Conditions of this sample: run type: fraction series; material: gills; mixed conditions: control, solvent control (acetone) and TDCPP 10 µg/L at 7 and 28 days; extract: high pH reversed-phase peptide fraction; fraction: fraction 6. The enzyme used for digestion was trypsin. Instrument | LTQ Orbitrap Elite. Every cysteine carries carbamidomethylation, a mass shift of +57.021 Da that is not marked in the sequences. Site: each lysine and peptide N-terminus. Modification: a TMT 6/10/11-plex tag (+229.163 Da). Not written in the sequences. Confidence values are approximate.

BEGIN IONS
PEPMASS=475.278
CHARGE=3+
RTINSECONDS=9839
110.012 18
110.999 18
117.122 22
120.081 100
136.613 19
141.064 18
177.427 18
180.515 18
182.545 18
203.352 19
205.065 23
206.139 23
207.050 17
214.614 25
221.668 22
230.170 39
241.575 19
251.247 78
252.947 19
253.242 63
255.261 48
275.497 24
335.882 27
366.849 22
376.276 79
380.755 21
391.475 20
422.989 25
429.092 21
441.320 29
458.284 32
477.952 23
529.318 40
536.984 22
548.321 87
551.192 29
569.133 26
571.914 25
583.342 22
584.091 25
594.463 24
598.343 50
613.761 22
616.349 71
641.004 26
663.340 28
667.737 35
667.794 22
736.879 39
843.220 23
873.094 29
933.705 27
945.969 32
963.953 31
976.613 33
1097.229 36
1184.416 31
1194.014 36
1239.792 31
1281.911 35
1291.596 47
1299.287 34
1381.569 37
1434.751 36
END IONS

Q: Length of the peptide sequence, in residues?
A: 9 amino acid residues.

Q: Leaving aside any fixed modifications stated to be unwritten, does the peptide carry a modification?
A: No, nothing to report.

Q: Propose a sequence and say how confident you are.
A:
1. DLASIFGDK, fairly confident, 95%

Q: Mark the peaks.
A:
- 120.08: imm. F
- 548.32: y3
- 376.28: y1
- 616.35: b4
- 598.34: b4-H2O
- 529.32: b3
- 230.17: tag ion
- 458.28: b2